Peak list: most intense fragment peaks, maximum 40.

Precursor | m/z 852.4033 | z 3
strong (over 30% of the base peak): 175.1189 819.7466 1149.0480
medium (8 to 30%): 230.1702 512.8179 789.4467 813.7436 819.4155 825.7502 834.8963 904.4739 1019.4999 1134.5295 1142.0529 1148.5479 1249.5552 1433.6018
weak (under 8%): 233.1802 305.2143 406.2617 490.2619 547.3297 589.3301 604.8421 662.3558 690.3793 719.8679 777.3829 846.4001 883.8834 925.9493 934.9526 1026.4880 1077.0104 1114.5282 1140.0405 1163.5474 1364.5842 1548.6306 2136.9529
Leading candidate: [TMTpro]-TAK[TMTpro]DS[Phospho]DDDDDVTVTVDR
Confidence in the match: confident
PTMs: a TMTpro tag on the N-terminus, a TMTpro tag on K3 and phosphorylation on S5
Molecular formula: C89[13C]14H170N23[15N]4O45P
Monoisotopic mass: 2554.1933 Da
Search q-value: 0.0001
Species: Mus musculus
Measured neutral mass: 2554.188 Da
Interpreted peaks: 175.1189 [y1] | 490.2619 [y4] | 589.3301 [y5] | 690.3793 [y6] | 789.4467 [y7] | 904.4739 [y8] | 1019.4999 [y9] | 1134.5295 [y10] | 1249.5552 [y11] | 1364.5842 [y12] | 406.2617 [b1] | 512.8179 [b4²⁺] | 883.8834 [b10²⁺] | 1433.6018 [y13-H3PO4] | 1548.6306 [y14-H3PO4] | 1026.4880 [y16-H3PO4²⁺] | 547.3297 [b5-H3PO4²⁺] | 604.8421 [b6-H3PO4²⁺] | 662.3558 [b7-H3PO4²⁺] | 719.8679 [b8-H3PO4²⁺] | 777.3829 [b9-H3PO4²⁺] | 834.8963 [b10-H3PO4²⁺] | 934.9526 [b12-H3PO4²⁺] | 1142.0529 [b16-H3PO4²⁺] | 819.7466 [precursor-H3PO4³⁺] | 846.4001 [precursor-H2O³⁺] | 305.2143 [whole tag]

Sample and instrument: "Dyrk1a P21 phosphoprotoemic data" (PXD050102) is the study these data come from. Origin (species): Mus musculus. The study characterises knock-in mice carrying a human autism-linked Dyrk1a frameshift mutation (I48K) and tests whether early chronic lithium treatment rescues their phenotypes. Whole-brain phospho-proteomes were compared between wild-type and mutant mice, vehicle- or lithium-treated, at postnatal day 21. Only two fraction runs are deposited, so each run likely holds several conditions. Recorded for this sample: material: whole brain; time: postnatal day 21; extract: phosphopeptide immunoaffinity enrichment. The digesting enzyme was trypsin. The mass spectrometer used was Orbitrap Fusion, with HCD as the fragmentation method.